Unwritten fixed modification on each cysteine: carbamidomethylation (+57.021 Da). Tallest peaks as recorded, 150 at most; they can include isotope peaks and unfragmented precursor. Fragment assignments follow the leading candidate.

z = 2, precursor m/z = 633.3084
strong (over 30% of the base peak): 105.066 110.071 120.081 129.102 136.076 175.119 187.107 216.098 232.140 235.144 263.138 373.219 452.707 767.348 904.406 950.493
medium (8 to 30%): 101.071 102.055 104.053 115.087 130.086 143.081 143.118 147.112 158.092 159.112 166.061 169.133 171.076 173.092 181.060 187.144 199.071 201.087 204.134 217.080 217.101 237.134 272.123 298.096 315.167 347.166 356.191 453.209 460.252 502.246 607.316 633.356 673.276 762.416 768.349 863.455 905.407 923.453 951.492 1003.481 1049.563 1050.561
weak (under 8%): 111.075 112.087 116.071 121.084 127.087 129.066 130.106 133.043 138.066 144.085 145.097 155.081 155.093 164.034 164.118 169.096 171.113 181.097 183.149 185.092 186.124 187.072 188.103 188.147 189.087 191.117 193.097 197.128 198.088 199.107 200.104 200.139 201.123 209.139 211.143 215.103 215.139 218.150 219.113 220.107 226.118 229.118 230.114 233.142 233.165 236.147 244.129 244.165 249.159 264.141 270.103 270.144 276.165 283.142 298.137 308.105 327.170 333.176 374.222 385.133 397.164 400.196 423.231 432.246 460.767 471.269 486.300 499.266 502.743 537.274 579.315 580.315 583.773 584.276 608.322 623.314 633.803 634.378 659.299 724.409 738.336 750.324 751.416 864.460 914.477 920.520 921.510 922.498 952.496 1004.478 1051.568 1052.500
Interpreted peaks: 175.119 is y1 +R, 232.140 is y2 +G, 347.166 is y3 +D, 460.252 is y4 +L, 607.316 is y5 +F, 767.348 is y6 +C, 904.406 is y7 +H, 452.707 is y7++, 1003.481 is y8 +V, 502.246 is y8++, 583.773 is y9++ +Y, 263.138 is b2 +VY, 499.266 is b4 +VH, 659.299 is b5 +C, 158.092 is y1-NH3, 750.324 is y6-NH3, 235.144 is a2, 471.269 is a4, 201.123 is int(LD-CO), 209.139 is int(VH-CO), 229.118 is int(LD), 237.134 is int(VH), 270.103 is int(HC-CO), 298.096 is int(HC), 308.105 is int(CF), 397.164 is int(VHC), 400.196 is int(YVH), 110.071 is imm(H), 112.087 is imm(R-NH3), 120.081 is imm(F), 133.043 is imm(C(cam)), 136.076 is imm(Y), 111.075 is imm(H) M+1, 121.084 is imm(F) M+1, 233.142 is y2 M+1, 236.147 is a2 M+1, 264.141 is b2 M+1, 453.209 is y7++ M+1, 502.743 is y8++ M+1, 584.276 is y9++ M+1, 608.322 is y5 M+1, 768.349 is y6 M+1, 905.407 is y7 M+1, 1004.478 is y8 M+1
Call: VYVHCFLDGR
Estimated probability: 99%
Error: -0.0 ppm
Intensity explained: 47%
Observed mass: 1264.602 Da
Order not fixed by the main ion series: none

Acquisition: Digested with trypsin. Tandem mass spectra were obtained on Q Exactive HF.